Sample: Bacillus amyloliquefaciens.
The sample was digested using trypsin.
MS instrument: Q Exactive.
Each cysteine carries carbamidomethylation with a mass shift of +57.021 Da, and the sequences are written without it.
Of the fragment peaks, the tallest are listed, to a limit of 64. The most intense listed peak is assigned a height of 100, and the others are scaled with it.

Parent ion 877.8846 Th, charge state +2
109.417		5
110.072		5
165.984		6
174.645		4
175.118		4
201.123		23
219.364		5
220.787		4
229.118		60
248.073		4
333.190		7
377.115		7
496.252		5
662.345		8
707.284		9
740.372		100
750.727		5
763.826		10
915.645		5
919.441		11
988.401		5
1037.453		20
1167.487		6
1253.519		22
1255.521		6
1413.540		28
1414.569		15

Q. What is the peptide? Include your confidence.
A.
* VEICSECHPFYTGR (0.99)

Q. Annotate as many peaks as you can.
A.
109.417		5 ?
110.072		5 imm. H
165.984		6 ?
174.645		4 ?
175.118		4 y1
201.123		23 a2
219.364		5 ?
220.787		4 ?
229.118		60 b2
248.073		4 ?
333.190		7 y3
377.115		7 ?
496.252		5 y4
662.345		8 ?
707.284		9 y11(2+)
740.372		100 y6
750.727		5 ?
763.826		10 y12(2+)
915.645		5 ?
919.441		11 ?
988.401		5 ?
1037.453		20 y8
1167.487		6 ?
1253.519		22 y10
1255.521		6 ?
1413.540		28 y11
1414.569		15 ?

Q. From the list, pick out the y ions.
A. y1, y3, y4, y6, y8, y10, y11 and y12.

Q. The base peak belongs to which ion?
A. m/z 740.372 represents y6, namely the last 6 residues (PFYTGR), charge 1+.

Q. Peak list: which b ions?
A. b2.